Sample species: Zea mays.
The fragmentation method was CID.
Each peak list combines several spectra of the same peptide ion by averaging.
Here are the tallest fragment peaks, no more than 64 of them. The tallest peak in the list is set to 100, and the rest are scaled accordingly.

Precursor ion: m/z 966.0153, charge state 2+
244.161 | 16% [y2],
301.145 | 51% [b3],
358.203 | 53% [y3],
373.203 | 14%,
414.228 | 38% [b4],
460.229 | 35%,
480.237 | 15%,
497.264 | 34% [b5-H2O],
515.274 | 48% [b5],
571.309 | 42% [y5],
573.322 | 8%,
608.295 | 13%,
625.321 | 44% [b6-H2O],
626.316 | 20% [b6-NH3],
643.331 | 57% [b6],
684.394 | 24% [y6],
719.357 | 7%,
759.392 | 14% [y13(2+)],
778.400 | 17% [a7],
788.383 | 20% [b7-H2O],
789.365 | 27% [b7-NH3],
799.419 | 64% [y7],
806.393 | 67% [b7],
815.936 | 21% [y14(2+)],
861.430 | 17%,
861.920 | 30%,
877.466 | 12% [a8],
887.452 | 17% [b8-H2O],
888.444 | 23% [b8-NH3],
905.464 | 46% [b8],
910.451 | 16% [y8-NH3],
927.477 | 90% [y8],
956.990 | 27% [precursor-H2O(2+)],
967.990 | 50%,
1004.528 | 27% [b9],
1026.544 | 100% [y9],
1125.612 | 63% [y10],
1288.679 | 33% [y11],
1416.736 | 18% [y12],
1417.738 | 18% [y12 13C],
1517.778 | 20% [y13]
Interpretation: NSVLTQYVVQDLNVNPK
Estimated confidence: 95%
Lower-ranked matches: none
Elemental formula: C85H139N23O28
Calculated monoisotopic mass: 1930.0160 Da
Explained intensity: 86%
Cleavages seen: 12 of 16